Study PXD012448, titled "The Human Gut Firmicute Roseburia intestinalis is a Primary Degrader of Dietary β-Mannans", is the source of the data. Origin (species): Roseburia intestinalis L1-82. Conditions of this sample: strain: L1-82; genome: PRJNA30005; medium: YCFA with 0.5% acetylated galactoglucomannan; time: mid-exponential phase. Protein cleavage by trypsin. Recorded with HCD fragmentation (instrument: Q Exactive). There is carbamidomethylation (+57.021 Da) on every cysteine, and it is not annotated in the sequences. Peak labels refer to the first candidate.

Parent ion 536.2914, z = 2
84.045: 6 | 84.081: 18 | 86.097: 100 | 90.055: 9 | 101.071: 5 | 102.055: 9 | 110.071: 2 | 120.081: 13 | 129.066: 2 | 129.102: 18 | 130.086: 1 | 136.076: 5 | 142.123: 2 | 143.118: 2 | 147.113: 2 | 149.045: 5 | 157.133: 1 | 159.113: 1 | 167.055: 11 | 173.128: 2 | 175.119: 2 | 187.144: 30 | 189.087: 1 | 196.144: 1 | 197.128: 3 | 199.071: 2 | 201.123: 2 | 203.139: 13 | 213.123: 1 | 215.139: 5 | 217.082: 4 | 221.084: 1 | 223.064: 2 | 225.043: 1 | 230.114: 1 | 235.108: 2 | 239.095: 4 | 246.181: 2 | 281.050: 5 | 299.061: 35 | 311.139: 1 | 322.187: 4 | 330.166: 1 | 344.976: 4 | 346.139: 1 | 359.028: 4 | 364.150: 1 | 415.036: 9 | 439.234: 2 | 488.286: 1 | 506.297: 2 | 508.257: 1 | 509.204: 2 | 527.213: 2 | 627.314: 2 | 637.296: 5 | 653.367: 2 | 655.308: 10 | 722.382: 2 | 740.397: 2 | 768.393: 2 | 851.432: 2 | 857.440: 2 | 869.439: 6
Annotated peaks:
m/z 90.055: y1
m/z 203.139: y2
m/z 857.440: y7
m/z 215.139: b2
m/z 506.297: b4
m/z 653.367: b5
m/z 740.397: b6
m/z 869.439: b7
m/z 197.128: b2-H2O
m/z 488.286: b4-H2O
m/z 722.382: b6-H2O
m/z 851.432: b7-H2O
m/z 187.144: a2
m/z 189.087: int. SE-CO
m/z 199.071: int. SE-H2O
m/z 217.082: int. SE
m/z 235.108: int. FS
m/z 311.139: int. YF
m/z 330.166: int. SEL
m/z 346.139: int. FSE-H2O
m/z 364.150: int. FSE
m/z 439.234: int. KYF
m/z 527.213: int. YFSE
m/z 84.045: immonium E-H2O
m/z 84.081: immonium K-NH3
m/z 86.097: immonium L/I
m/z 102.055: immonium E
m/z 120.081: immonium F
m/z 136.076: immonium Y
Match: TIKYFSELA, very strong
Modifications: none | Elemental formula: C51H78N10O15 | Monoisotopic mass: 1070.5648 Da | Error: +3.2 ppm | Matched intensity: 62% | Bond coverage: 6 of 8 | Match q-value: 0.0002 | Protein: Glyceraldehyde-3-phosphate dehydrogenase (gap, C7GDN3) | Location: 330-338 | Observed mass: 1070.568 Da | Order taken from the database: T1-I2, K3-Y4